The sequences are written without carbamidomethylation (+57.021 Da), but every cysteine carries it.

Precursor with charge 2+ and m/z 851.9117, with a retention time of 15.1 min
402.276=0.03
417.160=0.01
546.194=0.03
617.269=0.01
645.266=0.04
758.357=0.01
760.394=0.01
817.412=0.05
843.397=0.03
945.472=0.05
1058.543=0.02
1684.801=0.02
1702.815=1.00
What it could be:
1) GTEEEVLQGNEDVRK (confidence 0.99)
PTMs: none; Elemental formula: C69H115N21O29; Matched intensity: 97%; Backbone bonds with an ion: 7 of 14; Precursor neutral mass: 1701.809 Da; Order taken from the database: G1-E4, N10-D12, V13-K15
Peak labels: y3 402.28; b4 417.16; b5 546.19; b6 645.27; b7 758.36; y6 760.39; y7 817.41; parent-NH3++ 843.40; y8 945.47; y9 1058.54; parent 1702.82

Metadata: The proteins underwent trypsin digestion.